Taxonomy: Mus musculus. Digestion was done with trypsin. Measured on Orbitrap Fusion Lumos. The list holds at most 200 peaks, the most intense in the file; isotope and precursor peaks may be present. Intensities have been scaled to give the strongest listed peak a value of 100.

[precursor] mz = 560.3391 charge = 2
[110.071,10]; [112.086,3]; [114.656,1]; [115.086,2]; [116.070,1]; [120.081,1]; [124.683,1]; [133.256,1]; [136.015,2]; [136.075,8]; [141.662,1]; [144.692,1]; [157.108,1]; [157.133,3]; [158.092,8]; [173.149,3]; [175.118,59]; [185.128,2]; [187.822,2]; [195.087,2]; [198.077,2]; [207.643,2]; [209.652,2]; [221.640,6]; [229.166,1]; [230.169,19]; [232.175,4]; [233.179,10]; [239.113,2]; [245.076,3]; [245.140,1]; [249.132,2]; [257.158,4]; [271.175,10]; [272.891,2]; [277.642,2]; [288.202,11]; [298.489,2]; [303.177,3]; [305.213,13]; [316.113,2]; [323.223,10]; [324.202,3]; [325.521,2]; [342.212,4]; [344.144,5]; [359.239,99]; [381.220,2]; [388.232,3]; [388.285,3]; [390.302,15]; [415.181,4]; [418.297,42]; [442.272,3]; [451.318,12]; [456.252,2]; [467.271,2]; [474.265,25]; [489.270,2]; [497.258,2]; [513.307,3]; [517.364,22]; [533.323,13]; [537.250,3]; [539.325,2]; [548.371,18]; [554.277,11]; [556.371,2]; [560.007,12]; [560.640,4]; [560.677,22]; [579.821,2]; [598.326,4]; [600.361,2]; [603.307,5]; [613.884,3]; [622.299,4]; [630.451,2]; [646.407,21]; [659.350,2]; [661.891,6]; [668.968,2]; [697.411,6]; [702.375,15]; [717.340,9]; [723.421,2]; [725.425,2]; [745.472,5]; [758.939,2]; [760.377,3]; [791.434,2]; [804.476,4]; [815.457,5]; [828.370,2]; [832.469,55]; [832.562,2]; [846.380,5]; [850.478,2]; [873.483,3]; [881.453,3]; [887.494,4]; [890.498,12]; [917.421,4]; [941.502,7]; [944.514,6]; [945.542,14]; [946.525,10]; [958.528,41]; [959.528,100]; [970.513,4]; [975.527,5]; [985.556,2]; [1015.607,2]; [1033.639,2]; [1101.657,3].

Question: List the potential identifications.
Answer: [TMTpro]-IVEDAIR
Confidence: 99%

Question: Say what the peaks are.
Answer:
* 112.09 = imm(R-NH3)
* 157.11 = y1-H2O
* 157.13 = AI-CO internal
* 158.09 = y1-NH3
* 175.12 = y1
* 185.13 = AI internal
* 245.08 = ED internal
* 271.18 = y2-NH3
* 288.20 = y2
* 305.21 = tag ion
* 316.11 = EDA internal
* 342.21 = y3-NH3
* 344.14 = VED internal
* 359.24 = y3
* 390.30 = a1
* 415.18 = VEDA internal
* 418.30 = b1
* 456.25 = y4-H2O
* 474.27 = y4
* 517.36 = b2
* 603.31 = y5
* 646.41 = b3
* 702.38 = y6
* 804.48 = a5
* 832.47 = b5

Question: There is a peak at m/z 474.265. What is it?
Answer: m/z 474.265, ion y4, the last 4 residues (DAIR), charge 1+.